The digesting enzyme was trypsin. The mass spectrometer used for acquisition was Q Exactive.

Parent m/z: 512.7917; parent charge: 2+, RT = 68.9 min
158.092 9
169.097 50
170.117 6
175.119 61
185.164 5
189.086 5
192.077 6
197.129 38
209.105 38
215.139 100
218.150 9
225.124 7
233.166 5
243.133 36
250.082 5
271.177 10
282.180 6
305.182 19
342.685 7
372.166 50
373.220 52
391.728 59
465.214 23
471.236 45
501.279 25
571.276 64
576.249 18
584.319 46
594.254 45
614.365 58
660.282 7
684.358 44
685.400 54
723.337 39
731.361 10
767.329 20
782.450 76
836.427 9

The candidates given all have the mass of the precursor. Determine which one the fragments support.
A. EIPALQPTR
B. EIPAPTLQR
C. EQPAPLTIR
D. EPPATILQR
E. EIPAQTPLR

A fits best.

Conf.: 0.99
Peak annotations:
158.09	y1-NH3
169.10	int PA
175.12	y1
215.14	a2
225.12	b2-H2O
243.13	b2
282.18	int IPA
373.22	y3
391.73	y7++
501.28	y4
614.37	y5
685.40	y6
782.45	y7